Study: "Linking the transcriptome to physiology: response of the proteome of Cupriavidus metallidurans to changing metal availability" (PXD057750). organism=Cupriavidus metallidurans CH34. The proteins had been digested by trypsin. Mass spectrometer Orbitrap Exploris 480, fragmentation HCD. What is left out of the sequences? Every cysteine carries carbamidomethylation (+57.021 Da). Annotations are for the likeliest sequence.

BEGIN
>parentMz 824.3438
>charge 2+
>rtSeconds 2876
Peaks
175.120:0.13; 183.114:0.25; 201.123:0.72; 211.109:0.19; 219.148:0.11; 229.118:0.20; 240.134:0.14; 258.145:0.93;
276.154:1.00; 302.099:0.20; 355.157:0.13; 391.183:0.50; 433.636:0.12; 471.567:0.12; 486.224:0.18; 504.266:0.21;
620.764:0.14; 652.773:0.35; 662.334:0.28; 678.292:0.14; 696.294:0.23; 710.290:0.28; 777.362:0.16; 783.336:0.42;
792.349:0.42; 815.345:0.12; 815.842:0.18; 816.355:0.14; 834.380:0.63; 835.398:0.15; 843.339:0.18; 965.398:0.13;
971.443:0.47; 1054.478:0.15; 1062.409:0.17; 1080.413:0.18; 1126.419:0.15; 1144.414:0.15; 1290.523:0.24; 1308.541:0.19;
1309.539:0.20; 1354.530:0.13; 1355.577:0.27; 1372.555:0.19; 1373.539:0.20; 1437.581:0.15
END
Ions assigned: 276.154: y2 +EK; 391.183: y3 +D; 504.266: y4 +L; 662.334: y6 +SA; 777.362: y7 +D; 834.380: y8 +G; 971.443: y9 +H; 486.224: y9++; 652.773: y12++ +GEM(ox); 710.290: y13++ +D; 229.118: b2 +EV; 1144.414: b11; 258.145: y2-H2O; 1054.478: y10-CH4SO; 1355.577: y13-CH4SO; 678.292: y13-CH4SO++; 211.109: b2-H2O; 1126.419: b11-H2O; 1308.541: b13-CH4SO; 1354.530: b13-H2O; 1437.581: b14-CH4SO; 201.123: a2; 792.349: precursor-CH4SO++; 815.345: precursor-H2O++; 815.842: precursor-NH3++; 302.099: DGE internal; 1309.539: b13-CH4SO isotope
Assignment: EVDGEM(ox)HGDSALDEK
Confidence: 0.99
Elemental formula: C65H102N18O30S
Theoretical neutral mass: 1646.6730 Da
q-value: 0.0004
Observed mass: 1646.673 Da
Stretches of unproven order: E1-V2, G4-M6, S10-A11, E14-K15